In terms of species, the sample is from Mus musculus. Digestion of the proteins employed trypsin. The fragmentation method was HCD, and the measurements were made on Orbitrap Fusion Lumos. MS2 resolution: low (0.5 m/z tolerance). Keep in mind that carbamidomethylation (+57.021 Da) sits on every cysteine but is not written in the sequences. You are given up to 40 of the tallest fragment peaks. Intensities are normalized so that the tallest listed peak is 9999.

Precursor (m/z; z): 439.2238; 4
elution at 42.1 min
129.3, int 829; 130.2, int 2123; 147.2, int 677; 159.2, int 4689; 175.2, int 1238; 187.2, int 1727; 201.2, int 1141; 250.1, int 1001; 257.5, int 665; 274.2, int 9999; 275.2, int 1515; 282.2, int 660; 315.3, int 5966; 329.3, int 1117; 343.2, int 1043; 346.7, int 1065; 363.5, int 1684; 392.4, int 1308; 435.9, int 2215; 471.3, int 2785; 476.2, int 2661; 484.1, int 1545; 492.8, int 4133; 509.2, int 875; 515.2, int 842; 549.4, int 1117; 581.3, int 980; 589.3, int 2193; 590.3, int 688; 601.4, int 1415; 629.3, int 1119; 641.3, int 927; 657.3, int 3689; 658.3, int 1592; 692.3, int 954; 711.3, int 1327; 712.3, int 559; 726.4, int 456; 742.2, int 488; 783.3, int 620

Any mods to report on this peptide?
None.

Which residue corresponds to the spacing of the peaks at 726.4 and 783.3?
Difference 56.9, in line with glycine (G) (residue mass 57.0).

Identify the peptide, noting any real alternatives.
DARQWLNSGHISDVR
How sure: 0.99
Also possible: none

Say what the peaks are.
175.2,y1
274.2,y2
476.2,y4
589.3,y5
726.4,y6
783.3,y7
392.4,y7 2+
435.9,y8 2+
492.8,y9 2+
549.4,y10 2+
187.2,b2
343.2,b3
471.3,b4
657.3,b5
329.3,b5 2+
515.2,b9 2+
315.3,a3
629.3,a5
159.2,immonium W
590.3,y5 M+1
658.3,b5 M+1

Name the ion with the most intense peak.
Peak at m/z 274.2, assigned y2: the last 2 residues (VR), charge 1+.

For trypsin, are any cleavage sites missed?
The sequence shows 1: after R3.

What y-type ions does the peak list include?
y1, y2, y4, y5, y6, y7, y8, y9 and y10.

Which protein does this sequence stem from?
Protein phosphatase 1 regulatory subunit 12A (Ppp1r12a, Q9DBR7), residues 180 to 194.